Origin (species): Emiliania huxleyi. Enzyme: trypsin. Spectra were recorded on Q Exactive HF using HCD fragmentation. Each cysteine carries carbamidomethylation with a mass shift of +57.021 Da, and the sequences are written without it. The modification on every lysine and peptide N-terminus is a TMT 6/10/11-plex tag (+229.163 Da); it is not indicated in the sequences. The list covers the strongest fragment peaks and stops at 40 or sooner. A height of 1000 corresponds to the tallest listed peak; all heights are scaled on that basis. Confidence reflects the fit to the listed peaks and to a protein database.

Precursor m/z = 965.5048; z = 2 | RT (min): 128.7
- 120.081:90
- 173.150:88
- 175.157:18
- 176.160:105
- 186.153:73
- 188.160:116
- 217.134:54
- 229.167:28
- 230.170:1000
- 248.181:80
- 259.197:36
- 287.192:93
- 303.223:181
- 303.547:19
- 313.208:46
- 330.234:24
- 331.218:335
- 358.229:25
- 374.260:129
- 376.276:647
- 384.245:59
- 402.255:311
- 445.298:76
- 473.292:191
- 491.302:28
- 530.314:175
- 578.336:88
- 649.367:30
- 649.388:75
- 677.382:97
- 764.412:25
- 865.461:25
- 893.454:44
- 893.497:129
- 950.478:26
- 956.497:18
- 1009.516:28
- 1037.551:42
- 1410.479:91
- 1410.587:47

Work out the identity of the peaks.
y1 +K at 376.276, y2 +D at 491.302, y3 +S at 578.336, y4 +A at 649.367, y6 +PF at 893.497, y8 +GS at 1037.551, b1 +T at 331.218, b2 +A at 402.255, b3 +A at 473.292, b4 +G at 530.314, b5 +F at 677.382, b6 +S at 764.412, b7 +E at 893.454, b8 +G at 950.478, b2-H2O at 384.245, a1 at 303.223, a2 at 374.260, a3 at 445.298, a5 at 649.388, a7 at 865.461, parent-H2O(2+) at 956.497, F immonium at 120.081, cleaved tag at 230.170

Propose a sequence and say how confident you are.
  TAAGFSEGSPFASDK (0.99)

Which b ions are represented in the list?
b1, b2, b3, b4, b5, b6, b7 and b8.